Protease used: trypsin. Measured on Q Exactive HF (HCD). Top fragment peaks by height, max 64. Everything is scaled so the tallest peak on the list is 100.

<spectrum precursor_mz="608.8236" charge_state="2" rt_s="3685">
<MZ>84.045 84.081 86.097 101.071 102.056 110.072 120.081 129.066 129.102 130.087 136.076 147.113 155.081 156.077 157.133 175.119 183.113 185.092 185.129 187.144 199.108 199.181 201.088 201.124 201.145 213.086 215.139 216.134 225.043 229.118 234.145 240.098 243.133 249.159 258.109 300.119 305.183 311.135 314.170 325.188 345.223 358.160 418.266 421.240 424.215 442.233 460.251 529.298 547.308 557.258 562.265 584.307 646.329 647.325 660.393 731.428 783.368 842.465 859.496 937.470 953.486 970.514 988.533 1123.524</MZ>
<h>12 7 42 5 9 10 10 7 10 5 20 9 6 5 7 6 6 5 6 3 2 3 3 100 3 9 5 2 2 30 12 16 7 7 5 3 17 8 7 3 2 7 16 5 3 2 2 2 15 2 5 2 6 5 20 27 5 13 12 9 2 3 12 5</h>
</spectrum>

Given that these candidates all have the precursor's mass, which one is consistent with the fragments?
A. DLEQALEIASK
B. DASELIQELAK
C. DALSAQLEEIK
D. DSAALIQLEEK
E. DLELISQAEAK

A
How many b and y ions match? 12 for A, 1 for B, 1 for C, 2 for D and 5 for E.

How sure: very high
Ion assignments: imm(E-H2O) (84.045), imm(K-NH3) (84.081), imm(L/I) (86.097), imm(Q) (101.071), imm(E) (102.056), y(1)-H2O (129.102), y(1)-NH3 (130.087), y(1) (147.113), int(AL-CO) (157.133), int(AL) (185.129), a(2) (201.124), int(LE-CO) (215.139), y(2)-H2O (216.134), b(2) (229.118), y(2) (234.145), int(EQ-H2O) (240.098), int(LE) (243.133), int(EQ) (258.109), y(3) (305.183), int(ALE) (314.170), b(3) (358.160), y(4) (418.266), y(8)-H2O^2 (421.240), int(LEQA) (442.233), y(5)-H2O (529.298), y(5) (547.308), b(5) (557.258), y(6) (660.393), y(7) (731.428), y(8)-NH3 (842.465), y(8) (859.496), y(9)-H2O (970.514), y(9) (988.533)